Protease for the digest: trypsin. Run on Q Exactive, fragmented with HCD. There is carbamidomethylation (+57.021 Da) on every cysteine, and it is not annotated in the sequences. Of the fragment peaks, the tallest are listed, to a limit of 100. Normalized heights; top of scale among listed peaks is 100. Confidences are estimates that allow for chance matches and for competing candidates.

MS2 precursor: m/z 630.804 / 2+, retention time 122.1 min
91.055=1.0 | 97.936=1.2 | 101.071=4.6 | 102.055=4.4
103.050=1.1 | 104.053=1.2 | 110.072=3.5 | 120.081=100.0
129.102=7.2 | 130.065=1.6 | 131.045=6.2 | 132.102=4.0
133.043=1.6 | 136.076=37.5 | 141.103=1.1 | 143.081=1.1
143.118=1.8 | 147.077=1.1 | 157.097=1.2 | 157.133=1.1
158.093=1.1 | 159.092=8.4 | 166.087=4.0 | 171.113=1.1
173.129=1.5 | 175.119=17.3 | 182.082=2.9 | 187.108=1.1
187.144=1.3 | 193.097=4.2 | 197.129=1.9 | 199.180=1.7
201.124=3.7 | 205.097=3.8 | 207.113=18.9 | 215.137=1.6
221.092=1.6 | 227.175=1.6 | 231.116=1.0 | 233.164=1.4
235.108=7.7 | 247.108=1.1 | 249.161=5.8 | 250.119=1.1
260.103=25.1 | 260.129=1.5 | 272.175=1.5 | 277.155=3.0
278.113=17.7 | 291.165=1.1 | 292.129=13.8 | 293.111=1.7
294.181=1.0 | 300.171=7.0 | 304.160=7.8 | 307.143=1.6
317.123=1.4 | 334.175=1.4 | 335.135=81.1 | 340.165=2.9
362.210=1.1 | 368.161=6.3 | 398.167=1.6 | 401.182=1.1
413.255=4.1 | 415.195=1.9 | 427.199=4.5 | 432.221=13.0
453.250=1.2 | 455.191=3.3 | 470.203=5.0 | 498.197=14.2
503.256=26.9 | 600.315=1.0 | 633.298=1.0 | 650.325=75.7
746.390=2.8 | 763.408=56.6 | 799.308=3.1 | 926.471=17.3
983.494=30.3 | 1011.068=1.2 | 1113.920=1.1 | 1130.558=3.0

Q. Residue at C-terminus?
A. Arginine (R).

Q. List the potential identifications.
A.
1) (carb)-SFGYIFAQER (90%)

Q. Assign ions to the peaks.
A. 101.071 = imm Q; 102.055 = imm E; 103.050 = a1+; 120.081 = imm F; 131.045 = b1+; 136.076 = imm Y; 158.093 = y1-NH3+; 175.119 = y1+; 193.097 = internal GY-CO; 205.097 = internal FG; 221.092 = internal GY; 249.161 = internal YI-CO; 250.119 = a2+; 260.103 = b2-H2O+; 277.155 = internal YI; 278.113 = b2+; 304.160 = y2+; 307.143 = a3+; 317.123 = b3-H2O+; 334.175 = internal GYI; 335.135 = b3+; 368.161 = internal FGY; 415.195 = y3-NH3+; 432.221 = y3+; 470.203 = a4+; 498.197 = b4+; 503.256 = y4+; 633.298 = y5-NH3+; 650.325 = y5+; 763.408 = y6+; 926.471 = y7+; 983.494 = y8+; 1130.558 = y9+

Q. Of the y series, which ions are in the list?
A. y1, y2, y3, y4, y5, y6, y7, y8 and y9.

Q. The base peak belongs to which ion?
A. m/z 120.081: imm F, the immonium ion of phenylalanine.